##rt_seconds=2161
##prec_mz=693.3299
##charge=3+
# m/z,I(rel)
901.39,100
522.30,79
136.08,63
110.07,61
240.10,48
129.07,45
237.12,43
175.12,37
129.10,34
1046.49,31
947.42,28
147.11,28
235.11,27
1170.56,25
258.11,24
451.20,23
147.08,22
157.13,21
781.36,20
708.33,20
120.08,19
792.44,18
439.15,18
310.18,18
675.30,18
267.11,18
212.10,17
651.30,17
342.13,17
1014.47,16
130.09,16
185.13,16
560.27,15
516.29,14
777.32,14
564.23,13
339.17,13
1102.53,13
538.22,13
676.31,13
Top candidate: EQVGDEHIGVIPEDSYYK [confident]
Elemental formula: C92H136N22O33
Precursor mass error: +1.9 ppm
Bond coverage: 9 of 17
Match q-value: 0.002
Stretches of unproven order: E1-Q2, V3-I8, G9-V10, P12-E13
Assignments: {"110.07": "immonium H", "129.10": "y1-H2O", "130.09": "y1-NH3", "136.08": "immonium Y", "147.08": "y2-NH3 2+", "147.11": "y1", "237.12": "y3 2+", "240.10": "b2-H2O", "258.11": "b2", "267.11": "internal EH", "310.18": "y2", "339.17": "b3-H2O", "342.13": "internal PED", "439.15": "internal GDEH", "451.20": "y7 2+", "560.27": "y4", "675.30": "y5", "777.32": "b7-H2O", "901.39": "y7", "947.42": "b9-H2O", "1014.47": "y8", "1046.49": "b10-H2O", "1170.56": "y10"}

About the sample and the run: Cleaved with trypsin. The measurements used Q Exactive as the mass spectrometer and HCD for fragmentation.